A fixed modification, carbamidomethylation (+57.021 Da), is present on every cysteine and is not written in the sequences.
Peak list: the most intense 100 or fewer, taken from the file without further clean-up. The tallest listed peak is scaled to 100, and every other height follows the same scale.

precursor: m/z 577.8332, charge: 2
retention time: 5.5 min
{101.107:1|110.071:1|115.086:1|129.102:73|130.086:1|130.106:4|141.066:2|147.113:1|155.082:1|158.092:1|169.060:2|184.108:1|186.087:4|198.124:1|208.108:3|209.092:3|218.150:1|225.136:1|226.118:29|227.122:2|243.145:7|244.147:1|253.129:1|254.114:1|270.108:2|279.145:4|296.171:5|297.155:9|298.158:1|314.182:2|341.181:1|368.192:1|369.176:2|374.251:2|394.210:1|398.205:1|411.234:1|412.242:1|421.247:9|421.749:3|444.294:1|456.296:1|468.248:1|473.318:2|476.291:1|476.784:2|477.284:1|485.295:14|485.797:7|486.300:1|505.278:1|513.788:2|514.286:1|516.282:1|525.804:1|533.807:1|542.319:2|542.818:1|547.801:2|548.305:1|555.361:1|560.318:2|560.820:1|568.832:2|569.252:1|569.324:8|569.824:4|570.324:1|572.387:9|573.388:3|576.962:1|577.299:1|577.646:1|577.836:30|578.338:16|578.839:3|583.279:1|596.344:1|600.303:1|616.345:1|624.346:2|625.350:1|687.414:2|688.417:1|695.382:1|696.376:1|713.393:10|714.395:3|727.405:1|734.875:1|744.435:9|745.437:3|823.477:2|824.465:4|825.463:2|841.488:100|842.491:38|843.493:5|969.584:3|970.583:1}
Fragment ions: 147.113 [y1]; 218.150 [y2]; 374.251 [y3]; 473.318 [y4]; 572.387 [y5]; 687.414 [y6]; 744.435 [y7]; 841.488 [y8]; 421.247 [y8^2]; 969.584 [y9]; 485.295 [y9^2]; 542.319 [y10^2]; 186.087 [b2]; 314.182 [b3]; 411.234 [b4]; 583.279 [b6]; 129.102 [y1-H2O]; 130.086 [y1-NH3]; 456.296 [y4-NH3]; 555.361 [y5-NH3]; 727.405 [y7-NH3]; 823.477 [y8-H2O]; 824.465 [y8-NH3]; 412.242 [y8-H2O^2]; 476.291 [y9-H2O^2]; 476.784 [y9-NH3^2]; 533.807 [y10-NH3^2]; 169.060 [b2-NH3]; 296.171 [b3-H2O]; 297.155 [b3-NH3]; 394.210 [b4-NH3]; 226.118 [b5-NH3^2]; 158.092 [a2]; 568.832 [parent-H2O^2]; 569.324 [parent-NH3^2]; 577.836 [parent^2]; 155.082 [internal PG]; 243.145 [internal NK]; 270.108 [internal PGD]; 369.176 [internal PGDV]; 398.205 [internal KPGD]; 468.248 [internal PGDVV]; 624.346 [internal PGDVVR]; 101.107 [imm(K)]; 130.106 [y1-H2O M+1]; 244.147 [internal NK M+1]; 298.158 [b3-NH3 M+1]; 421.749 [y8^2 M+1]; 477.284 [y9-NH3^2 M+1]; 485.797 [y9^2 M+1]; 486.300 [y9^2 M+2]; 542.818 [y10^2 M+1]; 569.824 [parent-NH3^2 M+1]; 570.324 [parent-NH3^2 M+2]; 573.388 [y5 M+1]; 578.338 [parent^2 M+1]; 578.839 [parent^2 M+2]; 625.350 [internal PGDVVR M+1]; 688.417 [y6 M+1]; 745.437 [y7 M+1]; 825.463 [y8-NH3 M+1]; 842.491 [y8 M+1]; 843.493 [y8 M+2]; 970.583 [y9 M+1]
Best hit: ANKPGDVVRAK
Confidence in the match: near certain
Modifications: none
Formula: C49H87N17O15
Theoretical neutral mass: 1153.6568 Da
Precursor mass error: -4.2 ppm
Bond coverage: 10 of 10
From protein: Cytosol aminopeptidase (LAP3, P28838)
Location: 343-353
Organism: Homo sapiens
Observed mass: 1153.652 Da
Order not shown by the fragments: none

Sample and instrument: This sample is of Homo sapiens origin. Recorded for this sample: method: Q Exactive, LC-MS/MS. The digest was prepared with trypsin. Spectra were acquired by HCD fragmentation.